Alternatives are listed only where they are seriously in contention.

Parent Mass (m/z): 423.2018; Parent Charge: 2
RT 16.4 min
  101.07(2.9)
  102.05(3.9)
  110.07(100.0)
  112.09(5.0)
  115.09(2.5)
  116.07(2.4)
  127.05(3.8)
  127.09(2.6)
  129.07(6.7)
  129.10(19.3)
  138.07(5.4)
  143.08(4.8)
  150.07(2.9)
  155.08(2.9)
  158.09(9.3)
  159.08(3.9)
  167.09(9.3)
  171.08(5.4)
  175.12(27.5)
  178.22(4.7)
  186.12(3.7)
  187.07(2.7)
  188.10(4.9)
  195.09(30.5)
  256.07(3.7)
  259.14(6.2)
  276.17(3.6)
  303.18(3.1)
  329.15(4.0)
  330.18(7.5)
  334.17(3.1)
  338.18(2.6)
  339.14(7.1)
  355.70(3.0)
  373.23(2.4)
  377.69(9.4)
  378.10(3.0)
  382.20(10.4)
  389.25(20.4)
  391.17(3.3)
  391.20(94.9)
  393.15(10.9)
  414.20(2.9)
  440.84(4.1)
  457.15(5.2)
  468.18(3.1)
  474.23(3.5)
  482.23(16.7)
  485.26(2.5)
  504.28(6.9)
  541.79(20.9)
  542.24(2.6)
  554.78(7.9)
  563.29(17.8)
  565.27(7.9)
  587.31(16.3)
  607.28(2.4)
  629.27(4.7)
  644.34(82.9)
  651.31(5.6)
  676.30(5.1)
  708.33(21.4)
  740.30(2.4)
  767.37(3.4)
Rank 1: HGM(ox)DLTR
Conf.: very high, 99%
Modified residues: oxidation on M3; Theoretical neutral mass: 844.3861 Da; Precursor mass error: +3.4 ppm; Intensity explained: 65%; Cleavages seen: 6 of 6; From protein: Small ribosomal subunit protein eS1 (RPS3A, P61247); Measured neutral mass: 844.389 Da; Order not shown by the fragments: none
Matched peaks: 110.07 is Imm-H; 112.09 is Imm-R-17; 158.09 is y1-17; 167.09 is a2; 175.12 is y1; 195.09 is b2; 259.14 is y2-17; 276.17 is y2; 389.25 is y3; 391.20 is p-64^2; 393.15 is b4-64; 414.20 is p-18^2; 457.15 is b4; 504.28 is y4; 587.31 is y5-64; 607.28 is b6-64; 644.34 is y6-64; 651.31 is y5; 708.33 is y6

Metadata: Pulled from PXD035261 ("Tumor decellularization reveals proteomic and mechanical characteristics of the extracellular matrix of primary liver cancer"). This one is from Homo sapiens. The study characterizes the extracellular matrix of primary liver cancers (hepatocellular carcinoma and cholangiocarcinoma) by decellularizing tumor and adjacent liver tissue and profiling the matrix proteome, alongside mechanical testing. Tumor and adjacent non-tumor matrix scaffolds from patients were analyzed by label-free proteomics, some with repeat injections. Peptides were generated by digestion with trypsin. Instrument: Orbitrap Fusion Lumos; fragmentation: HCD.